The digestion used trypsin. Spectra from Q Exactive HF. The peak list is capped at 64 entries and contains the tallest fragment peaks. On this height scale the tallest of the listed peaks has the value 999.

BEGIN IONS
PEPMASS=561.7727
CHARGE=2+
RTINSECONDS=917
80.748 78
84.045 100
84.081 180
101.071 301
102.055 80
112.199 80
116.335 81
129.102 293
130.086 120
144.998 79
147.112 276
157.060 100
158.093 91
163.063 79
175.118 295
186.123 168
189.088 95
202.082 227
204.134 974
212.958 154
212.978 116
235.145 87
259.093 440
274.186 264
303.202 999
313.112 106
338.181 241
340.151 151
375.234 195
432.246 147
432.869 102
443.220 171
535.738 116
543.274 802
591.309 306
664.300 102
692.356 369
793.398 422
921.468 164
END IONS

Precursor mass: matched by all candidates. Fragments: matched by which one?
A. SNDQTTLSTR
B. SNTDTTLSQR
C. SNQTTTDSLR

Select C (SNQTTTDSLR).

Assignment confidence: almost certain
Peaks accounted for: 793.398 is y7, 692.356 is y6, 591.309 is y5, 101.071 is imm(Q), 175.118 is y1, 202.082 is b2, 375.234 is y3, 921.468 is y8, 313.112 is b3-NH3, 84.045 is imm(Q-NH3), 158.093 is y1-NH3